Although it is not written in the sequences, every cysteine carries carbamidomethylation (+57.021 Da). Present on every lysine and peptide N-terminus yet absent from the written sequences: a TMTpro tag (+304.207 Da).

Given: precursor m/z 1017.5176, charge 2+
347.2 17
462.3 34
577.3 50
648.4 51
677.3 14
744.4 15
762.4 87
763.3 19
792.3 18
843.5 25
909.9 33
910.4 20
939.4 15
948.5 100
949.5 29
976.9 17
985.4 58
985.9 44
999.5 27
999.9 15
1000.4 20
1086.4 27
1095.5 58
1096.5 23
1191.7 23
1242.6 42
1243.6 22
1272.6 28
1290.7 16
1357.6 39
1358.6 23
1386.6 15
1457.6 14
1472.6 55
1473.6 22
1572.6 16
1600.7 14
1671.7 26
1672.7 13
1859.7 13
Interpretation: TSQVVEQDVPEEVDR (probable)
Mods: only the fixed ones | Formula: C79[13C]7H141N21[15N]2O33 | Error: -1.5 ppm | Protein match: Zinc fingers and homeoboxes protein 2 (ZHX2, Q9Y6X8) | Organism: Homo sapiens | Measured neutral mass: 2033.021 Da | Order taken from the database: T1-E6, Q7-D8, P10-D14
Explained peaks: 744.4 = y6 | 843.5 = y7 | 1086.4 = y9 | 948.5 = b6 | 1191.7 = b8 | 1290.7 = b9 | 1859.7 = b14 | 762.4 = y13-H2O++ | 1272.6 = b9-H2O | 949.5 = b6 iso1

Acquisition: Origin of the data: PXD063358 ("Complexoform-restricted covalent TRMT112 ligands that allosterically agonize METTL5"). Species sampled: Homo sapiens. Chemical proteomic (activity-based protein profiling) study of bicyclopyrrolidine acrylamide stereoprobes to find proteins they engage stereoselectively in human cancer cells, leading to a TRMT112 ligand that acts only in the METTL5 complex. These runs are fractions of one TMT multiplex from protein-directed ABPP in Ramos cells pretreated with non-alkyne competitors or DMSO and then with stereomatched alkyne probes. Sample conditions: strain: Ramos; material: cells; extract: streptavidin enrichment of probe-labelled proteins (protein-directed ABPP); method: TMT multiplex, MS3, Orbitrap; multiplexed conditions: DMSO or competitors FWG-1A, FWG-1B, FWG-2A, FWG-2B (50 µM, 3 h) followed by alkyne probes FWG-3A, FWG-3B, FWG-4A, FWG-4B (10 µM, 1 h); fraction: 02. Enzyme used for proteolysis: trypsin. Peptides were fragmented with CID. MS2 resolution: low (0.5 m/z tolerance).